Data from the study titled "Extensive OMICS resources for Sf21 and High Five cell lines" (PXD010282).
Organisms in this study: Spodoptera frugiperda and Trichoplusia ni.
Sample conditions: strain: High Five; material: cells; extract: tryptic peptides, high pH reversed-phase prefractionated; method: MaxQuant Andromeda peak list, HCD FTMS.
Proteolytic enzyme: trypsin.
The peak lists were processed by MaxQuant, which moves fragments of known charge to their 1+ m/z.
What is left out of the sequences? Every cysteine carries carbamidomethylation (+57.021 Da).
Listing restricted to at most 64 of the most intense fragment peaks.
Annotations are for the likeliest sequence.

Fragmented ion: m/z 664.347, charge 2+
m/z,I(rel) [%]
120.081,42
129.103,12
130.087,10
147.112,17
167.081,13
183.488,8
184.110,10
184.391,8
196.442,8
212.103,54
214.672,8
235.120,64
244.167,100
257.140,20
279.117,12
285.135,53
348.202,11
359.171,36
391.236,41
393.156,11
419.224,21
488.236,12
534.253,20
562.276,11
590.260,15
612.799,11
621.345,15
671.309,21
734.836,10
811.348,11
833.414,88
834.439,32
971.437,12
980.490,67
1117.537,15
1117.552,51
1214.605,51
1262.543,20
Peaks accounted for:
m/z 244.167: y2
m/z 833.414: y7
m/z 980.490: y8
m/z 235.120: PH internal
m/z 285.135: HF internal
m/z 1117.552: y9
m/z 1214.605: y10
m/z 120.081: immonium F
m/z 391.236: y3
m/z 257.140: HF-28 internal
m/z 147.112: y1
m/z 621.345: y5
m/z 129.103: y1-18
m/z 348.202: b3
m/z 130.087: y1-17
Putative IDs: {"IPHFPDMVFPK": "99%"}
PTMs: none
Monoisotopic mass: 1326.6795 Da
Share of listed intensity explained: 63%
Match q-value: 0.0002
Measured neutral mass: 1326.679 Da
Order not fixed by the main ion series: P5-D6, M7-V8